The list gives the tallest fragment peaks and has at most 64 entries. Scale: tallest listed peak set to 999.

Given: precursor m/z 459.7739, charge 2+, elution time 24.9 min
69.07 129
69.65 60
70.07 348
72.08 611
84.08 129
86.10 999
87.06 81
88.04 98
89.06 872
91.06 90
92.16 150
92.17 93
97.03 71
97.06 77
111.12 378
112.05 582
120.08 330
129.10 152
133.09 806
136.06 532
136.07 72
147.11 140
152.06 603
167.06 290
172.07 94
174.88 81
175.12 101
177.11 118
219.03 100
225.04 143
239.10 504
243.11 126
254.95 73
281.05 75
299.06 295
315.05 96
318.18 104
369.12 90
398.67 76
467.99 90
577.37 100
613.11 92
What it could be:
1. NGAVGLFLK, probability 0.95
Modified residues: none; Precursor mass error: -0.2 ppm; Matched intensity: 29%; Protein's organism: Caulobacter vibrioides; Neutral mass: 917.533 Da; Stretches of unproven order: N1-G2, G5-L8
Labelled peaks:
69.07 129 ?
69.65 60 ?
70.07 348 ?
72.08 611 imm. V
84.08 129 imm. K-17
86.10 999 imm. L/I
87.06 81 a1
88.04 98 ?
89.06 872 ?
91.06 90 ?
92.16 150 ?
92.17 93 ?
97.03 71 ?
97.06 77 ?
111.12 378 ?
112.05 582 ?
120.08 330 imm. F
129.10 152 y1-18
133.09 806 ?
136.06 532 ?
136.07 72 ?
147.11 140 y1
152.06 603 ?
167.06 290 ?
172.07 94 b2
174.88 81 ?
175.12 101 ?
177.11 118 ?
219.03 100 ?
225.04 143 ?
239.10 504 ?
243.11 126 b3
254.95 73 ?
281.05 75 ?
299.06 295 ?
315.05 96 ?
318.18 104 internal GLF
369.12 90 ?
398.67 76 ?
467.99 90 ?
577.37 100 y5
613.11 92 ?

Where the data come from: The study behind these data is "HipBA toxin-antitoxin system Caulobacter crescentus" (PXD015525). In terms of species, the sample is from Caulobacter vibrioides NA1000. Sample details: strain: NA1000; material: cells; genotype: wild type; time: exponential phase; medium: PYE; extract: SCX fraction, IMAC phosphopeptide enrichment. Proteolysis was carried out with trypsin. Instrument used: Q Exactive. Fragmentation used: HCD.